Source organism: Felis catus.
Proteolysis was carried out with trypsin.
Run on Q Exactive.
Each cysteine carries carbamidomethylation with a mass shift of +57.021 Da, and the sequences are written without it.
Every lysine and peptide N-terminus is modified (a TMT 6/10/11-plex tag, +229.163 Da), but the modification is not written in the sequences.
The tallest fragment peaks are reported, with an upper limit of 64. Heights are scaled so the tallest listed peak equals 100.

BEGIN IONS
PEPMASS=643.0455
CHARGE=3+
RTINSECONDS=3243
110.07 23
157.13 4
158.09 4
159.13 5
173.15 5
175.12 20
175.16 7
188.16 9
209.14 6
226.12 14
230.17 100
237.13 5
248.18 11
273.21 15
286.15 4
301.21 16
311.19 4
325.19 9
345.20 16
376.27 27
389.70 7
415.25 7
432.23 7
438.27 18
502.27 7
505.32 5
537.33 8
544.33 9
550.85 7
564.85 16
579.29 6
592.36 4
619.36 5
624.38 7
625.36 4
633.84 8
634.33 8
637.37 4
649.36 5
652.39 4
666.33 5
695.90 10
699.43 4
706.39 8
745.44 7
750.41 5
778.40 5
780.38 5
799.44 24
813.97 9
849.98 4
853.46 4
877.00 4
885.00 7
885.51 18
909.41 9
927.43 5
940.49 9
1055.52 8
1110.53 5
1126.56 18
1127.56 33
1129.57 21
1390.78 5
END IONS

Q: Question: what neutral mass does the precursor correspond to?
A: It is 1926.115 Da, since (m/z − 1.00728) × 3 gives that value.

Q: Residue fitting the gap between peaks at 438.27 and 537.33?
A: The spacing comes out at 99.06. That corresponds to valine (V), residue mass 99.07.

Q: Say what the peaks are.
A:
- immonium H, 110.07
- y(1)-NH3, 158.09
- y(1), 175.12
- intact tag, 230.17
- a(1), 273.21
- y(2)-NH3, 286.15
- b(1), 301.21
- b(2), 438.27
- y(4), 502.27
- b(3), 537.33
- b(6)^2+, 564.85
- precursor-NH3^3+, 637.37
- y(9)^2+, 652.39
- y(10)^2+, 695.90
- y(11)^2+, 745.44
- y(7), 799.44
- y(12)^2+, 813.97
- b(12)^2+, 877.00
- y(10), 1390.78

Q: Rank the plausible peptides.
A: AHVSFKPTVAQQR
Certainty: 0.99
Further peaks fit a co-eluting peptide: DSFSNEK (2+), giving y(1) 376.27, b(2) 432.23, y(2) 505.32, b(3) 579.29, y(3) 619.36, b(4) 666.33, b(5) 780.38, y(5) 853.46, b(6) 909.41, y(6) 940.49